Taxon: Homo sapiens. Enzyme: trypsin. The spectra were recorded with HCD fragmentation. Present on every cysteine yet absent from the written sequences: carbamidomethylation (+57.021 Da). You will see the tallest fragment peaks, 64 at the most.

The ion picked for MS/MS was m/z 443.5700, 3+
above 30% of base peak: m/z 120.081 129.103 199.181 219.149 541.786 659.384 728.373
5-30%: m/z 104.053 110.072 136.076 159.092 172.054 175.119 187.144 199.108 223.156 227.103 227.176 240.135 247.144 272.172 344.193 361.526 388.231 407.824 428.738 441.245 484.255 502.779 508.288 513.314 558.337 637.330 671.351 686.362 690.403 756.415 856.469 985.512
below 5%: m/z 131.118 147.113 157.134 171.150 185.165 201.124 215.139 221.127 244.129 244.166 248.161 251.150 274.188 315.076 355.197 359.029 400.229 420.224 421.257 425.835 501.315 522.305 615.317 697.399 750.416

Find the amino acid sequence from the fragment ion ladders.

Precursor m/z 443.5700, charge 3+, neutral mass 1327.688 Da.

Start at 19.018 (water plus a proton) and follow the y series from the C-terminus:
y1 175.119: +156.101 = R
y2 274.188: +99.069 = V
y3 421.257: +147.069 = F
y4 508.288: +87.031 = S
y5 671.351: +163.063 = Y
y6 728.373: +57.022 = G
y7 856.469: +128.096 = K
y8 985.512: +129.043 = E
MH+ exceeds the last y ion by 343.18, corresponding to a gap (residues unknown)

Reading from the N-terminal end, the b series starts at a proton (1.007):
b2 247.144: +246.137 = possibly F + V
b3 344.193: +97.049 = P

Sequence with mass gaps: {246.137}PEKGYSFVR.

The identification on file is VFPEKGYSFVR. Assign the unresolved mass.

Gap 246.137 -> VF (246.137)
Peptide mass: 1327.692 Da (calculated).

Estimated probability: 99%
Identified fragments: 120.081 -> immonium F, 136.076 -> immonium Y, 175.119 -> y1, 199.108 -> int PE-CO, 219.149 -> a2, 227.103 -> int PE, 247.144 -> b2, 274.188 -> y2, 344.193 -> b3, 355.197 -> int PEK, 361.526 -> y9+++, 420.224 -> y7-NH3++, 421.257 -> y3, 428.738 -> y7++, 484.255 -> y8-H2O++, 508.288 -> y4, 541.786 -> y9++, 615.317 -> y10++, 671.351 -> y5, 728.373 -> y6, 856.469 -> y7, 985.512 -> y8